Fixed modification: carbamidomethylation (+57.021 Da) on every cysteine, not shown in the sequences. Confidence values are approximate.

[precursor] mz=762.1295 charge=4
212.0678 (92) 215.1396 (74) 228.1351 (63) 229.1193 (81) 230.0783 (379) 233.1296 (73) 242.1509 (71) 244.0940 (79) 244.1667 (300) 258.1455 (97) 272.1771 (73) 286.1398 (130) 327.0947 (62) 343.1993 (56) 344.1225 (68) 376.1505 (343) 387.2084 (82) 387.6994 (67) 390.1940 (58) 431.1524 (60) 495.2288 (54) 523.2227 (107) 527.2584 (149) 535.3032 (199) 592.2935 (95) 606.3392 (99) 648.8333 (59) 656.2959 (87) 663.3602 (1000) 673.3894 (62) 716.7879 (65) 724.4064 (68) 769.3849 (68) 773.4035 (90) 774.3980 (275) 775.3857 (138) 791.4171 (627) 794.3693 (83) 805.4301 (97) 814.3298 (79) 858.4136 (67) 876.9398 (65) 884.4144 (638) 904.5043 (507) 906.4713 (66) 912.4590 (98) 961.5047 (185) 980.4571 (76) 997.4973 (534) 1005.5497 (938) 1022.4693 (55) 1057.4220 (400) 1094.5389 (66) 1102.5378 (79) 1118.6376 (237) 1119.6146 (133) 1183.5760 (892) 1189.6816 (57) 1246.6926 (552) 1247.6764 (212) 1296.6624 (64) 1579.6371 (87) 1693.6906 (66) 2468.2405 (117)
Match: DNNSFTLSHSFWYTVGALTLQGAGPHPK
Confidence in the match: almost certain, 99%
Alternative assignments: none found
Mods: none
Monoisotopic mass: 3044.4781 Da
From protein: Glutamate receptor (si:ch211-251b21.1, B8JLR6)
Location: 179-206
Species: Danio rerio
Observed mass: 3044.489 Da
Fragment assignments: 244.1667 (y2), 535.3032 (y5), 606.3392 (y6), 663.3602 (y7), 791.4171 (y8), 904.5043 (y9), 1005.5497 (y10), 1118.6376 (y11), 1189.6816 (y12), 1246.6926 (y13), 673.3894 (y14++), 805.4301 (y16++), 230.0783 (b2), 344.1225 (b3), 431.1524 (b4), 774.3980 (y8-NH3), 387.6994 (y8-NH3++), 212.0678 (b2-H2O), 327.0947 (b3-NH3), 1183.5760 (b21-NH3++), 215.1396 (TL internal), 228.1351 (VGA internal), 242.1509 (LQ internal), 258.1455 (TVG internal), 343.1993 (TLQ internal)

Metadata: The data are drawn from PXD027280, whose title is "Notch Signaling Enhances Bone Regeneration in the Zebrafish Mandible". The sample was taken from Danio rerio. The study asks how Notch signaling affects bone regeneration after mandibular injury in zebrafish, using pharmacological Notch inhibition and conditional transgenic Notch stimulation. Proteomics of the regenerating mandible tissue was used to examine how Notch shapes the metabolic landscape of the callus. Sample conditions: material: regenerating mandible tissue. Cleaved with trypsin. Spectra from Q Exactive HF. The peak lists were processed by MaxQuant, which moves fragments of known charge to their 1+ m/z.